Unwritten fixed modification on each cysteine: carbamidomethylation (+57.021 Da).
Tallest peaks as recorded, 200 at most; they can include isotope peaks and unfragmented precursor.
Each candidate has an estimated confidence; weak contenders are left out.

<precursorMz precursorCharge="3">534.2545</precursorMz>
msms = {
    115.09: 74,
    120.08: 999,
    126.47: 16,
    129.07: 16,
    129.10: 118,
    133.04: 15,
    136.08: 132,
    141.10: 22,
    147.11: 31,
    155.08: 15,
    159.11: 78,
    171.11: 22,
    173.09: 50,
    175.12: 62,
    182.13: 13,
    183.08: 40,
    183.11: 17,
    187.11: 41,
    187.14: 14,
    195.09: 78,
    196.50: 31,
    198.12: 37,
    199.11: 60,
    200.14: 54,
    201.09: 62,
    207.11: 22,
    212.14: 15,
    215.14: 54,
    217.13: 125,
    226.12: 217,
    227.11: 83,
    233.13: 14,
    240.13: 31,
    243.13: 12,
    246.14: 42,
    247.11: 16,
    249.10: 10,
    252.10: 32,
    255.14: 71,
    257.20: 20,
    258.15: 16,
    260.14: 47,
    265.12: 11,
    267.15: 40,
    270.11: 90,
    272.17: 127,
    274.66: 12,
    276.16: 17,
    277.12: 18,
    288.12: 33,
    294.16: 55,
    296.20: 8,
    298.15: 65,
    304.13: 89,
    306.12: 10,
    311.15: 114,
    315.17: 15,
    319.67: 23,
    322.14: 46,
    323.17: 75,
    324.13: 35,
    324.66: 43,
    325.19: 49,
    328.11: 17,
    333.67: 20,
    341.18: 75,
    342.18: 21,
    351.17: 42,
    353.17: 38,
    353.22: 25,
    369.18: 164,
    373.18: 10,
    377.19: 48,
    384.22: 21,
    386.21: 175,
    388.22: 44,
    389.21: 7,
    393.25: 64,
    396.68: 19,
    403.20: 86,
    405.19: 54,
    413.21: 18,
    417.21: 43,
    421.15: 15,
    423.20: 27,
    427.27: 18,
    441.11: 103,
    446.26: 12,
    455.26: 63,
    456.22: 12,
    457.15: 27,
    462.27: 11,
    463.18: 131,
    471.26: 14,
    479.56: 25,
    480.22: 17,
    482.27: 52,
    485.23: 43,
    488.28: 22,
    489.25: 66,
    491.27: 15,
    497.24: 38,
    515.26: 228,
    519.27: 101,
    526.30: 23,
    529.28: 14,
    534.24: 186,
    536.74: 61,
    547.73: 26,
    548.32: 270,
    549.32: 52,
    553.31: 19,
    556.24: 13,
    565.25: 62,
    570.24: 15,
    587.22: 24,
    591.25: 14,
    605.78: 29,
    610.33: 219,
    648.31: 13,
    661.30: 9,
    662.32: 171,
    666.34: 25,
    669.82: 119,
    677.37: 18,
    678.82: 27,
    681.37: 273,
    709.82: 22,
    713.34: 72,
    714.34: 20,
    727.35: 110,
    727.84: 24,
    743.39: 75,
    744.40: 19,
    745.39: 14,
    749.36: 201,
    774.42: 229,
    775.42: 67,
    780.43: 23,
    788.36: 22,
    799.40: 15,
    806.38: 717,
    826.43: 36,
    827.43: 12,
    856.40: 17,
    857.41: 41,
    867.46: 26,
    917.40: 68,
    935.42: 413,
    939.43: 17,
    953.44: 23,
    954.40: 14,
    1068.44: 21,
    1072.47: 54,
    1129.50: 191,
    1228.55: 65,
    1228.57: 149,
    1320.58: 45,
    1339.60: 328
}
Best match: FPQVGHEGSFENPR (confidence 0.99)
Chemical formula: C71H101N21O22 | Precursor mass error: -0.8 ppm | Matched intensity: 51% | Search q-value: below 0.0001 | Protein: non-specific serine/threonine protein kinase (SMACR_06321, A0A8S9A4W9) | Protein positions: 448-461 | Taxon: Sordaria macrospora | Measured neutral mass: 1599.742 Da | Residues the ladder does not order: none
Peaks accounted for:
120.08 → immonium F
175.12 → y1
195.09 → int(GH)
198.12 → int(PQ-CO)
217.13 → a2
226.12 → int(PQ)
255.14 → y2-NH3
272.17 → y2
277.12 → int(FE)
294.16 → int(VGH)
306.12 → int(GHE-H2O)
324.13 → int(GHE)
325.19 → int(PQV)
333.67 → b6++
369.18 → y3-NH3
373.18 → b3
386.21 → y3
423.20 → int(VGHE)
485.23 → y13+++
497.24 → y4-H2O
515.26 → y4
519.27 → int(PQVGH)
529.28 → b5
536.74 → y9++
556.24 → y10-H2O++
565.25 → y10++
605.78 → y11-H2O++
648.31 → b6-H2O
662.32 → y5
666.34 → b6
669.82 → y12-H2O++
678.82 → y12++
727.35 → y13++
727.84 → y13++ M+1
749.36 → y6
788.36 → y7-H2O
806.38 → y7
917.40 → y8-H2O
935.42 → y8
939.43 → b9
1072.47 → y9
1129.50 → y10
1228.57 → y11
1339.60 → y12-NH3
Apparently also in the isolation window: KKPDDELPEPYLR (3+, m/z 533.95): b2 257.20, y4 548.32, b6 713.34, y6 774.42, b7 826.43

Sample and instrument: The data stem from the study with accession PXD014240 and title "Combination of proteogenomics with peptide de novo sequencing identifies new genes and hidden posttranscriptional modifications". The sample comes from Sordaria macrospora. Conditions of this sample: strain: R19027 (wild type); genotype: wild type; genome: PRJNA391581; material: mycelium; time: 7 days; medium: BMM liquid medium; method: trypsin digestion, pH 8. enzyme=trypsin.